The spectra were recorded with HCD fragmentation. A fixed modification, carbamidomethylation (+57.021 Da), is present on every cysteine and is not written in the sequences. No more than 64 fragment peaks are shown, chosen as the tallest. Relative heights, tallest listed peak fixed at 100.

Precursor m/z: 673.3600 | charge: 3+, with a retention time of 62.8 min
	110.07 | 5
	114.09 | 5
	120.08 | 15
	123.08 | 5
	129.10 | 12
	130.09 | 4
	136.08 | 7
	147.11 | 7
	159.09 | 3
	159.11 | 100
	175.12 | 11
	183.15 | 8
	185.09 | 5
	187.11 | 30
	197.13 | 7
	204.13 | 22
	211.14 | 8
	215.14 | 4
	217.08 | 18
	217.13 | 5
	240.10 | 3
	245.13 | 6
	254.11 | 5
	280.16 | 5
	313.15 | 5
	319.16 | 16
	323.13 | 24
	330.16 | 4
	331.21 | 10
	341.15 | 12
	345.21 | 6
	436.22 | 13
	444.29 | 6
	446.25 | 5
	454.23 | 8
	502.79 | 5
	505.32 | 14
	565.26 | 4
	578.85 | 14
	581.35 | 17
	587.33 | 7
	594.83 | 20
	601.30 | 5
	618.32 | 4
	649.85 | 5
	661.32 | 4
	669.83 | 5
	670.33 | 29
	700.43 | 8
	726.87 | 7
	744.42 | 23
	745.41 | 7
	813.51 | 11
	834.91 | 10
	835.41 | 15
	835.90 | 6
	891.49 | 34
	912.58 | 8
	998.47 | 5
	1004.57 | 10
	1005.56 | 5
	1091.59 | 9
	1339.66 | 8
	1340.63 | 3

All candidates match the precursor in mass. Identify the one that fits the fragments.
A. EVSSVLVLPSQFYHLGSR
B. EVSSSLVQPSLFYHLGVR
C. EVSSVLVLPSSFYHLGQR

EVSSSLVQPSLFYHLGVR, option B. Matched b and y ion counts: 1 for A, 11 for B and 1 for C.

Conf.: 0.99
Peak annotations: 110.07 [immonium H], 120.08 [immonium F], 136.08 [immonium Y], 175.12 [y1], 313.15 [internal QPS], 331.21 [y3], 444.29 [y4], 446.25 [y7++], 502.79 [y8++], 581.35 [y5], 594.83 [y10++], 649.85 [y11-H2O++], 744.42 [y6], 891.49 [y7], 1004.57 [y8], 1091.59 [y9]